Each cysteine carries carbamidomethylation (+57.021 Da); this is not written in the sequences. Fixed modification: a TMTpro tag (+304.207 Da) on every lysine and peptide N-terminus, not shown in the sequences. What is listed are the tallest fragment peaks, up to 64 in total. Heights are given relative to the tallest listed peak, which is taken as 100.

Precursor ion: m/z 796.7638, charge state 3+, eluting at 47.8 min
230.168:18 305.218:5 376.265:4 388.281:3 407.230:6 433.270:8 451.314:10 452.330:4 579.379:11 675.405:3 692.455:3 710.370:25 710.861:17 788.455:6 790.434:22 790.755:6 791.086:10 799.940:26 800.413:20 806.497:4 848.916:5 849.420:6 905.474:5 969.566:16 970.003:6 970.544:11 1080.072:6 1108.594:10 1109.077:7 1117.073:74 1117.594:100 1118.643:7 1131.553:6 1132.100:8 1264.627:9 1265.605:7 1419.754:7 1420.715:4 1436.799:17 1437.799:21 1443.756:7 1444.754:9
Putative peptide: QLEDGRTLSDYNIQK (confidence 0.99)
Modifications: only the fixed ones | Formula: C91[13C]14H172N24[15N]4O34 | Monoisotopic mass: 2387.2942 Da | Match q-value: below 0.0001 | Measured neutral mass: 2387.270 Da | Order taken from the database: L2-E3, G5-D10
Matched peaks: {"y1": 451.314, "y2": 579.379, "y3": 692.455, "y4": 806.497, "y5": 969.566, "y11^2+": 799.940, "b1": 433.270, "b3": 675.405, "b4": 790.434, "b10": 1419.754, "b10^2+": 710.370, "b12^2+": 848.916, "b13^2+": 905.474, "y14-17^2+": 970.003, "p-18^3+": 790.755, "p-17^3+": 791.086, "b12^2+ iso1": 849.420}

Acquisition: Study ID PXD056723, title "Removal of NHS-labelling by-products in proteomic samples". Species in the dataset: Homo sapiens and Bos taurus. The study develops a post-labelling treatment to reverse over-labelling of serine, threonine and tyrosine residues by NHS-ester isobaric (TMT) reagents, aiming to improve identification and quantitation. A BSA/casein digest was treated with methanol, ammonium hydroxide, hydroxylamine or methylamine, and TMTpro-labelled Expi293 human cell peptides were quenched with Tris, hydroxylamine or methylamine, then pooled and phospho-enriched to test compatibility with phosphopeptides. Conditions of this sample: strain: Expi293; material: cell line tryptic peptides; treatment: Tris quench. Protein cleavage by trypsin. Fragmentation was carried out by HCD, with Orbitrap Ascend as the instrument.